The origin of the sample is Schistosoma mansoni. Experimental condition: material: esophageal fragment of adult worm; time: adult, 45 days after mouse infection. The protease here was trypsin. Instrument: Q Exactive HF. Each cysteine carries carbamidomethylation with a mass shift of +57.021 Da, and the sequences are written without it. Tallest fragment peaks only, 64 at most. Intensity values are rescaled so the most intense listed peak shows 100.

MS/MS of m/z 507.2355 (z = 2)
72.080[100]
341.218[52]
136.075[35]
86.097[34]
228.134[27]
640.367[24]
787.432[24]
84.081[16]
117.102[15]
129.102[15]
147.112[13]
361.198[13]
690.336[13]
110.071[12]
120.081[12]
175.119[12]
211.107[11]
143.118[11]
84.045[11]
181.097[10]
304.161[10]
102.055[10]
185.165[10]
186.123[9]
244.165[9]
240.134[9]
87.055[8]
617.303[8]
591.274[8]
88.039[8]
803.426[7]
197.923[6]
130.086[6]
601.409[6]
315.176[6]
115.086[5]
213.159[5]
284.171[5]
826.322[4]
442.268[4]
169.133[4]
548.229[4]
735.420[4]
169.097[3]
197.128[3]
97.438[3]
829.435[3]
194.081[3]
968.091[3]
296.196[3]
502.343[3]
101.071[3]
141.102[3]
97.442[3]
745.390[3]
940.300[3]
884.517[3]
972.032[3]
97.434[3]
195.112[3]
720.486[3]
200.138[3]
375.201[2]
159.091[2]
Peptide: (-17.03)-QGVEDAFHK
How sure: 0.90
Mods: cyclisation to pyroglutamate on the N-terminus; Precursor error: -4.9 ppm; Measured neutral mass: 1012.456 Da; Stretches of unproven order: Q1-E4, D5-F7
Fragment matches: 72.080 Imm-V; 84.045 a1; 84.081 Imm-K-NH3; 88.039 Imm-D; 101.071 Imm-Q; 102.055 Imm-E; 110.071 Imm-H; 120.081 Imm-F; 129.102 y1-H2O; 130.086 y1-NH3; 147.112 y1; 240.134 a3; 284.171 y2; 617.303 y5
Further peaks fit a co-eluting peptide: VQFPTTPPK/2 at m/z 507.78, with 228.134 b2; 244.165 y2; 341.218 y3; 375.201 b3; 442.268 y4; 640.367 y6; 787.432 y7